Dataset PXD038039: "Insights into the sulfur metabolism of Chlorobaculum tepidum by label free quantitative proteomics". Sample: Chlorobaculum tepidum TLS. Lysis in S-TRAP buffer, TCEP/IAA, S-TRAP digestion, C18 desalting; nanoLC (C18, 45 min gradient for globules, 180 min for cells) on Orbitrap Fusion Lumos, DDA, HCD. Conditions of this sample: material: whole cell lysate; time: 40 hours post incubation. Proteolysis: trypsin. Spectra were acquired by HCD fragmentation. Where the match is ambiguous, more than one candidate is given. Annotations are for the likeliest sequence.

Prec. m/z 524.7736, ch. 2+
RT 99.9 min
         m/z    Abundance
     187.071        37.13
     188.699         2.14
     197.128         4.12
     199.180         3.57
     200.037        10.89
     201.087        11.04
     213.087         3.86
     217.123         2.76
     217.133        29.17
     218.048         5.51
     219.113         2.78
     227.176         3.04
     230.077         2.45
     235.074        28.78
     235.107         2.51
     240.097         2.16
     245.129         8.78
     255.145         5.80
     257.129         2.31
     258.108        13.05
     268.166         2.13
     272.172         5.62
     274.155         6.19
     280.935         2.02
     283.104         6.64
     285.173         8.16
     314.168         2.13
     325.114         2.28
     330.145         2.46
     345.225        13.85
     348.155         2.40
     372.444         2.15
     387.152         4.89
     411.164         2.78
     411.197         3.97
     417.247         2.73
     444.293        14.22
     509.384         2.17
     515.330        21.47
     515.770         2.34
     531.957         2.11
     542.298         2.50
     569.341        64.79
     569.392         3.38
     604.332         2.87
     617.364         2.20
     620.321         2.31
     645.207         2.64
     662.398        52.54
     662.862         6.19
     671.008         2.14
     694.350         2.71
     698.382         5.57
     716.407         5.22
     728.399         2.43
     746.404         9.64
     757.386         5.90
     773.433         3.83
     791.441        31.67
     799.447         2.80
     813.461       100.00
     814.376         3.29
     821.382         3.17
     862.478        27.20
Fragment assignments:
  187.071 b2
  240.097 b3-18
  258.108 b3
  330.145 int. AEF-18
  345.225 y3
  348.155 int. AEF
  387.152 b4
  444.293 y4
  515.330 y5
  515.770 p-18^2+
  662.398 y6
  773.433 y7-18
  791.441 y7
  862.478 y8
Peptide call: DAAEFAVGIR
Chance of being right: 0.99
PTMs: none | Chemical formula: C46H73N13O15 | Explained intensity: 36% | Backbone bonds with an ion: 6 of 9 | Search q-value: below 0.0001 | Source protein: Isochorismate synthase MenF (menF, Q8KBE9) | Observed mass: 1047.533 Da | Residues whose order the peaks leave open: D1-A2, G8-R10